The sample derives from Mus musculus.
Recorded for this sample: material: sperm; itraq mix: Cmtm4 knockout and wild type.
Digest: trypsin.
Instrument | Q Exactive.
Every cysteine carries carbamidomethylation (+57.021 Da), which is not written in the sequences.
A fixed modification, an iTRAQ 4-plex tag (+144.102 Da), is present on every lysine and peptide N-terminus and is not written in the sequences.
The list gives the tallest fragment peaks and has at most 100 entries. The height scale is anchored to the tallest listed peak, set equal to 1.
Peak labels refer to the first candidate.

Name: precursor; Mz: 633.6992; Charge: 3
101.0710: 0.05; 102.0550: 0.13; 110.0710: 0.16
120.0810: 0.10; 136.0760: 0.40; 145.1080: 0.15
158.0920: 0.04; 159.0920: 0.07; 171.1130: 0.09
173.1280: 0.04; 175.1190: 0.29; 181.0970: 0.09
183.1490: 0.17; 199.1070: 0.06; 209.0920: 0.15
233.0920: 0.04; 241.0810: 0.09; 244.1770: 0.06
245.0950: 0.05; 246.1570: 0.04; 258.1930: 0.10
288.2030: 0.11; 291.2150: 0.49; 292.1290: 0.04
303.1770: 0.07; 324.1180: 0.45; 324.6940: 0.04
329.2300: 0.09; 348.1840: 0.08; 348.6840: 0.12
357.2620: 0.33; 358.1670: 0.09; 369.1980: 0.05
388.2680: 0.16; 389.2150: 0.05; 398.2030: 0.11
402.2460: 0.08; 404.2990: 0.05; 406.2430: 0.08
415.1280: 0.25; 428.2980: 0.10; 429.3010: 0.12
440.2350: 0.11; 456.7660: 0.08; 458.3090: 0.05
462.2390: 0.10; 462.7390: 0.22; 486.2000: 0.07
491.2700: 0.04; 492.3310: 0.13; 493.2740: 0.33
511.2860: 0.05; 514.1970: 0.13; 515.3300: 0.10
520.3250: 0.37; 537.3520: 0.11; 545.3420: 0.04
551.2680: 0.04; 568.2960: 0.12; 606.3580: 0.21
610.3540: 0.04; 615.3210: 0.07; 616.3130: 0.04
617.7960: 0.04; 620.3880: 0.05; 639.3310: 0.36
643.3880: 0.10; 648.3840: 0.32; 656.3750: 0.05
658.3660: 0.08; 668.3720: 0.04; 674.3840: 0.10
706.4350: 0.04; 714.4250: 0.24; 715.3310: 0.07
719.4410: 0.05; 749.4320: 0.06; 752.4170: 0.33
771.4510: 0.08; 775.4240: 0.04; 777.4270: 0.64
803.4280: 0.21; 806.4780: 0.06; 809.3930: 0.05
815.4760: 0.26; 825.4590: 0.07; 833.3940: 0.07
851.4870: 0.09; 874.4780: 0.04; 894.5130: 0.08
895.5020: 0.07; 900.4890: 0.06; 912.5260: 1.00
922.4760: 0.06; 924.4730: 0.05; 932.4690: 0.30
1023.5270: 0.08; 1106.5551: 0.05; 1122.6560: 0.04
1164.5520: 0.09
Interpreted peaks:
y1 +R	175.12
y2 +Q	303.18
y3 +V	402.25
y4 +L	515.33
y5 +Q	643.39
y6 +A	714.43
y7 +T	815.48
y8 +P	912.53
y8^2	456.77
y10 +PI	1122.66
b1 +L	258.19
b2 +V	357.26
b3 +Y	520.33
b4 +Q	648.38
b5 +E	777.43
b6 +P	874.48
y1-NH3	158.09
y8-H2O	894.51
y8-NH3	895.50
a3	492.33
a4	620.39
a5	749.43
internal PTAQ	398.20
internal PTAQL	511.29
internal PTAQLV	610.35
immonium Q	101.07
immonium E	102.06
immonium Y	136.08
tag ion	145.11
Leading candidate: LVYQEPIPTAQLVQR (0.99)
Modified residues: only the fixed ones
Backbone bonds with an ion: 14 of 14
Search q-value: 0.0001
From protein: Proteasome subunit alpha type-2 (Psma2, P49722)